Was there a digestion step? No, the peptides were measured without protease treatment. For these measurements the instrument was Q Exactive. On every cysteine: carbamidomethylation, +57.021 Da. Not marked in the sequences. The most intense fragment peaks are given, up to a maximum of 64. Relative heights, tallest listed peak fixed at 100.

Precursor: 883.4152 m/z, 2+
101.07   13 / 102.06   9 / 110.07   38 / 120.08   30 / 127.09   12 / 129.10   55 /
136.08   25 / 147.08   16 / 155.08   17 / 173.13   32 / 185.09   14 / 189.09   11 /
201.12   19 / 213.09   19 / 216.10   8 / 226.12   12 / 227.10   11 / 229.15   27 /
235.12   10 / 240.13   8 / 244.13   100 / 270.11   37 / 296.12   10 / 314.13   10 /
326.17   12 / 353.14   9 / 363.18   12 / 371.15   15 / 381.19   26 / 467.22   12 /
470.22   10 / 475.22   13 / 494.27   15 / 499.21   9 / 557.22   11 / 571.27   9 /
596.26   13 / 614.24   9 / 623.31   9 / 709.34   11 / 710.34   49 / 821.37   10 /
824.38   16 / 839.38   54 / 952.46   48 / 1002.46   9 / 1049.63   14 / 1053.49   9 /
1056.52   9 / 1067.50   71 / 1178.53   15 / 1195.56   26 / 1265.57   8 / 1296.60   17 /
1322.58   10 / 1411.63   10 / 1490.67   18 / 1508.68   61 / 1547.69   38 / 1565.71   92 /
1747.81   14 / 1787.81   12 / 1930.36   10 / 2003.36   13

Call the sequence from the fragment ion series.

At charge 2+, a precursor m/z of 883.4152 gives a neutral mass of 1764.816 Da.

Starting from water plus a proton (19.018), the y series reads from the C-terminus:
y1 147.08: +128.06 = Q
y2 244.13: +97.05 = P
y3 381.19: +137.06 = H
y4 494.27: +113.08 = L/I
y5 623.31: +129.04 = E
y6 710.34: +87.03 = S
y7 839.38: +129.04 = E
y8 952.46: +113.08 = L/I
y9 1067.50: +115.04 = D
y10 1195.56: +128.06 = Q
y11 1296.60: +101.04 = T
y12 1411.63: +115.03 = D
y13 1508.68: +97.05 = P
y14 1565.71: +57.03 = G
Subtract the last y ion from the whole peptide (MH+): 200.11 = a gap that may be L/I + S, or T + V (this step gives no order)

Here is the b series, read from the N-terminus and starting from a proton (1.007):
b2 201.12: +200.11 = a gap that may be L/I + S, or T + V (this step gives no order)
b? 470.22: +269.10 = a stretch of undetermined residues
b? 571.27: +101.05 = T

Reading, N- to C-terminus: [gap 200.11]GPDTQDLESELHPQ (unresolved stretches are given as masses). Each L may be isoleucine.

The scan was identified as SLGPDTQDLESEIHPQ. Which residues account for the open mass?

200.11: SL, 200.116 by calculation
Total: 1764.817 Da calculated, 1764.816 Da from the precursor.

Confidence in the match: 0.99
Assigned peaks: 101.07 Q immonium, 102.06 E immonium, 110.07 H immonium, 127.09 int(GP-CO), 147.08 y1, 155.08 int(GP), 173.13 a2, 185.09 int(PD-CO), 201.12 b2, 213.09 int(PD), 226.12 y2-H2O, 227.10 y2-NH3, 235.12 int(HP), 240.13 b3-H2O, 244.13 y2, 270.11 int(GPD), 296.12 int(PDT-H2O), 314.13 int(PDT), 363.18 y3-H2O, 371.15 int(GPDT), 381.19 y3, 467.22 int(SEIH), 470.22 b5, 494.27 y4, 557.22 int(PDTQD), 571.27 b6, 623.31 y5, 710.34 y6, 821.37 y7-H2O, 839.38 y7, 952.46 y8, 1067.50 y9, 1178.53 y10-NH3, 1195.56 y10, 1296.60 y11, 1411.63 y12, 1490.67 y13-H2O, 1508.68 y13, 1547.69 y14-H2O, 1565.71 y14